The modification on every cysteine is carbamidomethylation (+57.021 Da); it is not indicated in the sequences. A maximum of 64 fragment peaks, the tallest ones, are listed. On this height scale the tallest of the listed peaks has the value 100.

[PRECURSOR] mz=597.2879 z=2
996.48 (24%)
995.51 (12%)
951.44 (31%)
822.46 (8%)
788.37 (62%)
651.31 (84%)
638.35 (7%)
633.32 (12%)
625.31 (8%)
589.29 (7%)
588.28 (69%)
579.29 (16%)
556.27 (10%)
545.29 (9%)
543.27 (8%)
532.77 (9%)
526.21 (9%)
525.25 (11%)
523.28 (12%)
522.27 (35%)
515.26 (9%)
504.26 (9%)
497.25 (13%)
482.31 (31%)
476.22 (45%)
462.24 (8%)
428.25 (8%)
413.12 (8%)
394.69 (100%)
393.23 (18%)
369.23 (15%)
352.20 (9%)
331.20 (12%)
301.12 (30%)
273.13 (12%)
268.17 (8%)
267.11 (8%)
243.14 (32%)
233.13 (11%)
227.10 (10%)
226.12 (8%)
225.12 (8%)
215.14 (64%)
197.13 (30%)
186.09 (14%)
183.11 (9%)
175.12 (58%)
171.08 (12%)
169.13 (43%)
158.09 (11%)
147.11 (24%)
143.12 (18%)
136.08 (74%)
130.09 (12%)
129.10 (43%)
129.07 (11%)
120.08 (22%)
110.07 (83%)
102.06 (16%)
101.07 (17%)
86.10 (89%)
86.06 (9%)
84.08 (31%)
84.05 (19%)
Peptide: ELYHEEFAR
Match confidence: confident
Mods: none
Elemental formula: C54H76N14O17
Precursor error: +8.3 ppm
Intensity explained: 61%
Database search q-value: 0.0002
Stretches of unproven order: F7-A8
Fragment ions: 84.05 (Imm-E-H2O), 86.10 (Imm-L/I), 102.06 (a(1)), 110.07 (Imm-H), 120.08 (Imm-F), 136.08 (Imm-Y), 158.09 (y(1)-NH3), 175.12 (y(1)), 215.14 (a(2)), 225.12 (b(2)-H2O), 243.14 (b(2)), 393.23 (y(3)), 394.69 (y(6)++), 476.22 (y(7)++), 504.26 (y(4)-H2O), 522.27 (y(4)), 525.25 (b(4)-H2O), 532.77 (y(8)++), 588.28 (p-H2O++), 651.31 (y(5)), 788.37 (y(6)), 951.44 (y(7))

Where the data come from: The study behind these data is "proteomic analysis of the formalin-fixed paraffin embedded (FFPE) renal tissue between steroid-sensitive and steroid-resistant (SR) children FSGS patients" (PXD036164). Sample from Homo sapiens. Conditions of this sample: material: kidney biopsy, formalin-fixed paraffin-embedded; clinical group: focal segmental glomerulosclerosis (children). The digestion used trypsin. Fragmentation: HCD; instrument: Q Exactive HF.